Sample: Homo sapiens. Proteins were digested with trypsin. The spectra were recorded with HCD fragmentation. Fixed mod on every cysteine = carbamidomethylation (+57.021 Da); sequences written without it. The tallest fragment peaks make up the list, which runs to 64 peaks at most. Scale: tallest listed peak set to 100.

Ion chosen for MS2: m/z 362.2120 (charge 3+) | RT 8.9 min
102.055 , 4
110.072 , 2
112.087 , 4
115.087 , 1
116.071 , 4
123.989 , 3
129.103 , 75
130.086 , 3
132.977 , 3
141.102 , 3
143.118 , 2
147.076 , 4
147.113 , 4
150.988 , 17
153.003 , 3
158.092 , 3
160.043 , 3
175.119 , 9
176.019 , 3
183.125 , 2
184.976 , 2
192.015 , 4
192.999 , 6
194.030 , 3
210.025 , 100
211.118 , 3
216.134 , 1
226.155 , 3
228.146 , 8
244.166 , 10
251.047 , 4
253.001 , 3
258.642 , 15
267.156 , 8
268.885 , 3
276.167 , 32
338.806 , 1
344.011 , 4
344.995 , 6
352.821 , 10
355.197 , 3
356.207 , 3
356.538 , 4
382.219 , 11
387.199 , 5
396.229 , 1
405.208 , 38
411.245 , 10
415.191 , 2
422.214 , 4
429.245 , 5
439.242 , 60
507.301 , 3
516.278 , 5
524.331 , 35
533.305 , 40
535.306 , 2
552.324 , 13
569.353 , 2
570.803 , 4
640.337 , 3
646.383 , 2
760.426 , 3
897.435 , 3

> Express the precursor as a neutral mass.
The expression (m/z − 1.00728) × 3 evaluates to 1083.614 Da.

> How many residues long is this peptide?
10 amino acid residues.

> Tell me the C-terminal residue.
R (arginine).

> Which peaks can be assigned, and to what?
175.12 y1, 276.17 y2, 405.21 y3, 533.31 y4, 267.16 y4^2, 646.38 y5, 760.43 y7, 429.25 y8^2, 228.15 b2, 382.22 b4, 439.24 b5, 552.32 b6, 158.09 y1-NH3, 387.20 y3-H2O, 516.28 y4-NH3, 258.64 y4-NH3^2, 211.12 b2-NH3, 422.21 b5-NH3, 535.31 b6-NH3, 396.23 b8-H2O^2, 411.25 a5, 524.33 a6, 356.21 prec-H2O^3, 356.54 prec-NH3^3, 102.06 E immonium, 112.09 R-NH3 immonium

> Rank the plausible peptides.
RAPGGIKETR
Probability correct: 99%

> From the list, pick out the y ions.
y1, y2, y3, y4, y5, y7 and y8.

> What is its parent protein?
Myeloid leukemia factor 1 (MLF1, P58340), residues 132 to 141.

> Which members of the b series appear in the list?
b2, b4, b5 and b6.

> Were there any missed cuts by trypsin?
2; cleavage was missed after R1 and K7.